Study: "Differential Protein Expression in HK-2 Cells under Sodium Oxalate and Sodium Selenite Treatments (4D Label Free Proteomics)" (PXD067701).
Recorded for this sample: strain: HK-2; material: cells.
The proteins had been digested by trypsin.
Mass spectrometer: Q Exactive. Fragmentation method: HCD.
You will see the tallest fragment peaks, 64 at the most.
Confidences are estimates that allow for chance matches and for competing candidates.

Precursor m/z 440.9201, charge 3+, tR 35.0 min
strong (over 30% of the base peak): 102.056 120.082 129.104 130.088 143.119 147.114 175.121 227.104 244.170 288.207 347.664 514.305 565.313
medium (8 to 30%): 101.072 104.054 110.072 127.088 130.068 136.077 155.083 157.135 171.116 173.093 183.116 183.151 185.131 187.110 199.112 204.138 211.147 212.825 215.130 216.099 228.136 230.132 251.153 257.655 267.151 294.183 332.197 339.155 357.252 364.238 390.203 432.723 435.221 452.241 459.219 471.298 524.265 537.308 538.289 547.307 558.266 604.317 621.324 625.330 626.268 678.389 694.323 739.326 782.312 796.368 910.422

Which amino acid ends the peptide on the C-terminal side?
Arginine (R)

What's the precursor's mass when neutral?
1319.738 Da, from (m/z − 1.00728) × 3.

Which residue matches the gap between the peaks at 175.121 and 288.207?
A residue mass of 113.084, that of leucine or isoleucine (L/I), matches the observed gap of 113.086.

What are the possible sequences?
IHISNLEPELR [0.99]

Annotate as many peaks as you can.
imm. E (102.056) | imm. H (110.072) | y1 (175.121) | b2 (251.153) | y4^2+ (257.655) | y2 (288.207) | b3 (364.238) | y4 (514.305) | b5-H2O (547.307) | b5 (565.313) | y10^2+ (604.317) | y5-H2O (625.330) | b6 (678.389)

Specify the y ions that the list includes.
y1, y2, y4 and y10.

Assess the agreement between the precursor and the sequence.
The deviation from the calculated m/z of 440.9139 is +14.2 ppm.